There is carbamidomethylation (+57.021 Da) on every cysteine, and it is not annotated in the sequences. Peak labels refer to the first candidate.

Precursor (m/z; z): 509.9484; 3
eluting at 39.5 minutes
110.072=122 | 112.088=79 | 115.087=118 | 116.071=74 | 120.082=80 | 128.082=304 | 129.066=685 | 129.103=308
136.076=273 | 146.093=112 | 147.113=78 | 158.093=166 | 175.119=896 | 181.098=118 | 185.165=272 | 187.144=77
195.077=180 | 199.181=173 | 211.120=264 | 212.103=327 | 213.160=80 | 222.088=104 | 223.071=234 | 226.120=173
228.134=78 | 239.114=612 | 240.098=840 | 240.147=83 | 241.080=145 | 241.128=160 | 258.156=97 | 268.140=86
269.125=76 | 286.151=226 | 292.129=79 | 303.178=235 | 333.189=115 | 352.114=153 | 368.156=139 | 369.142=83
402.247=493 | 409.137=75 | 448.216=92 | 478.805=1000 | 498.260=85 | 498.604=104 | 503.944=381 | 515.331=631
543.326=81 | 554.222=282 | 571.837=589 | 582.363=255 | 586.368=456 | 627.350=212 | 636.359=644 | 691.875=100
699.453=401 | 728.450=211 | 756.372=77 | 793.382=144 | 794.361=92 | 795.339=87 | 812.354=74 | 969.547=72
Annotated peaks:
| m/z | ion |
|---|---|
| 175.119 | y1 +R |
| 303.178 | y2 +Q |
| 402.247 | y3 +V |
| 515.331 | y4 +L |
| 586.368 | y5 +A |
| 699.453 | y6 +L |
| 478.805 | y8++ +TR |
| 543.326 | y9++ +E |
| 571.837 | y10++ +G |
| 636.359 | y11++ +E |
| 158.093 | y1-NH3 |
| 286.151 | y2-NH3 |
| 627.350 | y11-H2O++ |
| 691.875 | y12-NH3++ |
| 239.114 | b2-H2O |
| 240.098 | b2-NH3 |
| 368.156 | b3-H2O |
| 369.142 | b3-NH3 |
| 554.222 | b5-H2O |
| 812.354 | b7-NH3 |
| 503.944 | precursor-H2O+++ |
| 185.165 | int(LV-CO) |
| 213.160 | int(LV) |
| 228.134 | int(VQ) |
| 240.147 | int(TR-H2O) |
| 258.156 | int(TR) |
| 112.088 | R-NH3 immonium |
Best match: QQEGETRLALVQR
Certainty: 0.99
Close rivals: none close
Molecular formula: C63H110N22O22; Calculated monoisotopic mass: 1526.8165 Da; Backbone bonds with an ion: 10 of 12; From protein: L-lactate dehydrogenase C chain (LDHC, P07864); Protein positions: 100-112; Taxon: Homo sapiens; Precursor neutral mass: 1526.823 Da; Stretches of unproven order: T6-R7

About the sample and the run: Material from Homo sapiens was analysed. The protease here was trypsin. Fragmentation was carried out by HCD.